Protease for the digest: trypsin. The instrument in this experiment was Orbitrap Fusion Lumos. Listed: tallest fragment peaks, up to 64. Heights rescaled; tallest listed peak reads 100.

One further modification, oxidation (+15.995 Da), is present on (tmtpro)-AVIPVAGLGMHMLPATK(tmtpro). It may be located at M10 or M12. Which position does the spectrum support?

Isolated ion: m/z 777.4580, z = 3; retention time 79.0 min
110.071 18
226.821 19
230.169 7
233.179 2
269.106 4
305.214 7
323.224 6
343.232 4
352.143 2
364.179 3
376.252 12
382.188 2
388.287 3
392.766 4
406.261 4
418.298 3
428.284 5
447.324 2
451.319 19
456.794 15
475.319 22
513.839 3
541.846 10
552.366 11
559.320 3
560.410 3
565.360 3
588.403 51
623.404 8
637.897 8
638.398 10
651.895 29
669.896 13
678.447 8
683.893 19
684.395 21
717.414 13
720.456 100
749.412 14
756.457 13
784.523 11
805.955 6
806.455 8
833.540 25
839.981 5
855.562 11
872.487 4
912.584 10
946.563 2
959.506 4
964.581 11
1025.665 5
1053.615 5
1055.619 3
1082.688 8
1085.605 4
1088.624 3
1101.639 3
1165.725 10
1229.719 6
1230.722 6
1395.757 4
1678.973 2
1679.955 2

M10, not M12, is consistent with b11(2+) at 683.893, y6 at 964.581 and b10 at 1229.719. The modification sits at M10, so the peptide is (tmtpro)-AVIPVAGLGM(ox)HMLPATK(tmtpro).

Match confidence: 0.99
Explained peaks: 451.319: y1, 552.366: y2, 623.404: y3, 720.456: y4, 833.540: y5, 964.581: y6, 1101.639: y7, 376.252: b1, 475.319: b2, 588.403: b3, 784.523: b5, 855.562: b6, 912.584: b7, 1025.665: b8, 1082.688: b9, 1229.719: b10, 683.893: b11(2+), 749.412: b12(2+), 805.955: b13(2+), 946.563: y6-18, 1165.725: b10-64, 447.324: a2, 560.410: a3, 269.106: int HM, 382.188: int HML, 110.071: imm. H, 305.214: cleaved tag, 684.395: b11(2+) M+1, 806.455: b13(2+) M+1, 1230.722: b10 M+1